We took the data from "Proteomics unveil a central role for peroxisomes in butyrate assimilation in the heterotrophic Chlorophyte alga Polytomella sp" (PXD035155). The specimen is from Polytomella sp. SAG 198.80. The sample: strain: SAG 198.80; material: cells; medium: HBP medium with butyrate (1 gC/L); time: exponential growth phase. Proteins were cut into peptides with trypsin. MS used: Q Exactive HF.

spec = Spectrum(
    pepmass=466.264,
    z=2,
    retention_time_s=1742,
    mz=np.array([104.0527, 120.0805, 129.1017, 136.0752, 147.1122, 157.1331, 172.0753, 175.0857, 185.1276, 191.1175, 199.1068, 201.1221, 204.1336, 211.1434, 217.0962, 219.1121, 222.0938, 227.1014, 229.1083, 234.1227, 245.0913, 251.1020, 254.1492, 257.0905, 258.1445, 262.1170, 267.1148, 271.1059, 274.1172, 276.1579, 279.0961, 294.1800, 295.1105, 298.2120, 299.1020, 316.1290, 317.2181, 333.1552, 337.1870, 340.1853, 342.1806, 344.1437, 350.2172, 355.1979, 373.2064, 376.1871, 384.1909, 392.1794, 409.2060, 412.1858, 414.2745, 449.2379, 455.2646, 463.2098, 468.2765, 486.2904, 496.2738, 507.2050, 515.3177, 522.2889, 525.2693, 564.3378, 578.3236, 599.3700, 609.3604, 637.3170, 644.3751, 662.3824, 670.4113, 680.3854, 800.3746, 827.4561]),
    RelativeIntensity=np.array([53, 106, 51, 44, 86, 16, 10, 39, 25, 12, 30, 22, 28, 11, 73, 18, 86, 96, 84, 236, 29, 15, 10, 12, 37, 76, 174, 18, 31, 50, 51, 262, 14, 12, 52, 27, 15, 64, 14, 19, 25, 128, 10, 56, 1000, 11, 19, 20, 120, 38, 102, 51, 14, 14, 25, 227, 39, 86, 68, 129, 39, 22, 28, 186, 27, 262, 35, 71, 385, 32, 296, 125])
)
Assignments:
| m/z | ion |
|---|---|
| 147.1122 | y1 +K |
| 276.1579 | y2 +E |
| 373.2064 | y3 +P |
| 486.2904 | y4 +L |
| 599.3700 | y5 +L |
| 670.4113 | y6 +A |
| 262.1170 | b2 +NF |
| 333.1552 | b3 +A |
| 129.1017 | y1-H2O |
| 258.1445 | y2-H2O |
| 355.1979 | y3-H2O |
| 468.2765 | y4-H2O |
| 245.0913 | b2-NH3 |
| 316.1290 | b3-NH3 |
| 234.1227 | a2 |
| 157.1331 | internal AL-CO |
| 185.1276 | internal AL |
| 191.1175 | internal FA-CO |
| 199.1068 | internal PE-CO |
| 211.1434 | internal LP |
| 219.1121 | internal FA |
| 227.1014 | internal PE |
| 298.2120 | internal ALL |
| 340.1853 | internal LPE |
| 120.0805 | immonium F |
Suggested sequence: NFALLPEK (99%)
Elemental formula: C44H70N10O12; Theoretical neutral mass: 930.5175 Da; Explained intensity: 50%; Bond coverage: 6 of 7; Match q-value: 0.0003; Protein: Alpha-1,4 glucan phosphorylase (PPAR00522_LOCUS10682, A0A7S0V133); Residues: 358-365